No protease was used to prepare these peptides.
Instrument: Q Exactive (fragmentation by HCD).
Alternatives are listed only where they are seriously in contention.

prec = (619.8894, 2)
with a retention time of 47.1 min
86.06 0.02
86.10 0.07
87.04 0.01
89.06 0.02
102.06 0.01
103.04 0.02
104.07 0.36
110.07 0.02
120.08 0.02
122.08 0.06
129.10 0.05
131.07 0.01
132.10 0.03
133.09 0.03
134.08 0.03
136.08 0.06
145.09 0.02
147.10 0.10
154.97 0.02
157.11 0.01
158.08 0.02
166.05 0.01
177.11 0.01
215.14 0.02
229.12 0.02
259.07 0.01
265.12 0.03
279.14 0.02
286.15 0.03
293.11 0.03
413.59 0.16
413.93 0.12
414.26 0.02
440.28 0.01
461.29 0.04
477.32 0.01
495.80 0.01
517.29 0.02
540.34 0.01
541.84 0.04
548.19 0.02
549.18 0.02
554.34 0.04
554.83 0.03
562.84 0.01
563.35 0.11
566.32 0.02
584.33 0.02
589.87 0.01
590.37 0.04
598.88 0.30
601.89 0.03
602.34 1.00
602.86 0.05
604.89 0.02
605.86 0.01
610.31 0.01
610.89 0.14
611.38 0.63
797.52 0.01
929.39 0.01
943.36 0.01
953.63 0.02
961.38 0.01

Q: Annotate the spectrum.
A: y1 = 132.10; y7 = 797.52; y8 = 953.63; y8++ = 477.32; y9++ = 541.84; b2 = 286.15; b7++ = 461.29; b9++ = 554.34; b8-H2O++ = 495.80; p-H2O++ = 610.89; p-NH3++ = 611.38; imm. L/I = 86.10; imm. E = 102.06

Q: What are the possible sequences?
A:
#1 RERIIPRSVL	98%